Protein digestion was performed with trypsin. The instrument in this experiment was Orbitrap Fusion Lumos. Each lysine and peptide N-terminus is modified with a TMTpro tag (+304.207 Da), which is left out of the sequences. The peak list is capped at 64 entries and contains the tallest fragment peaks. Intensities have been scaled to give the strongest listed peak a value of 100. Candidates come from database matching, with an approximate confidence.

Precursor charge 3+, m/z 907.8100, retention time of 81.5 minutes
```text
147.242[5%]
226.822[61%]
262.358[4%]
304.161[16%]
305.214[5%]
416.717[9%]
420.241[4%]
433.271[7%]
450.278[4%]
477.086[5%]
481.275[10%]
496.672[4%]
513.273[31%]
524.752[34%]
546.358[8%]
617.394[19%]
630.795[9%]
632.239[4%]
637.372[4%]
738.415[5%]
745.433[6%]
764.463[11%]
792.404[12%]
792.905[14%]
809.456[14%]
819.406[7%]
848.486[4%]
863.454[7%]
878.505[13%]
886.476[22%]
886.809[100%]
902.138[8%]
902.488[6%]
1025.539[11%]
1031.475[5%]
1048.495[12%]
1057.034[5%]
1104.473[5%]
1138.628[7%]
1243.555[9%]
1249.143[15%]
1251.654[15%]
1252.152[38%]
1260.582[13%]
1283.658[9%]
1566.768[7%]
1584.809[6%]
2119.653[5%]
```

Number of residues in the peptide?
Peptide length = 21 residues.

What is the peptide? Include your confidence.
QLAFNM[Oxidation]LPLLPDSEGSVREER
Estimated confidence: 0.99

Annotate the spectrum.
524.752 y9^2+, 886.476 prec-CH4SO^3+, 617.394 b3, 304.161 y2, 792.905 y14^2+ iso1, 1260.582 y11, 878.505 b5, 792.404 y14^2+, 1048.495 y9, 1025.539 b6, 764.463 b4, 630.795 y11^2+, 416.717 y7^2+, 1243.555 y11-NH3, 546.358 b2, 902.138 prec-NH3^3+, 1138.628 b7, 1566.768 y14-NH3, 433.271 b1, 1031.475 y9-NH3, 305.214 whole tag

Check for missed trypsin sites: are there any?
1, after R18.

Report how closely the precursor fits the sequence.
Calc. m/z 907.8115, error -1.7 ppm.

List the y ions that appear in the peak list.
y2, y7, y9, y11 and y14.